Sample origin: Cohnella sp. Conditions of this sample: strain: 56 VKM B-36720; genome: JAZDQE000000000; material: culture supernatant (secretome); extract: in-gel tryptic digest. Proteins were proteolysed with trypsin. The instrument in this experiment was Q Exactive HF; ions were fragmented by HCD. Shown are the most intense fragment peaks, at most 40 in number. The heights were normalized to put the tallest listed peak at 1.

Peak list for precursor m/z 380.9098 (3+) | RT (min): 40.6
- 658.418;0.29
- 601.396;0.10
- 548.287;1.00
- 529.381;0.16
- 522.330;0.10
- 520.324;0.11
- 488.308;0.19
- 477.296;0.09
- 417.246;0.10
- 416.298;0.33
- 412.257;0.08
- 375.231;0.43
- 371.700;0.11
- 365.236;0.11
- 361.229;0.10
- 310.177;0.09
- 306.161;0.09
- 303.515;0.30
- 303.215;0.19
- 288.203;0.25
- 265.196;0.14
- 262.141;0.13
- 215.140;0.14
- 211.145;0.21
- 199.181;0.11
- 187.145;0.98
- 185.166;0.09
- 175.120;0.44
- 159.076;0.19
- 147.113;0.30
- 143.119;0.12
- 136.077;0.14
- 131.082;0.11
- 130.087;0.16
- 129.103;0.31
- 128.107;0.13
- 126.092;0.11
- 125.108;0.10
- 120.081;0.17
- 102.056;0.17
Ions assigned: 102.056 (imm(E)), 143.119 (a1), 175.120 (y1), 265.196 (y4^2+), 303.215 (y2), 365.236 (y6^2+), 375.231 (prec-NH3^3+), 412.257 (b3), 416.298 (y3), 477.296 (y8-NH3^2+), 529.381 (y4), 658.418 (y5)
Sequence: (ac)-KQIAEILKR
Probability: 0.25
Lower-ranked matches: something unlisted, 0.75
Neutral mass: 1139.708 Da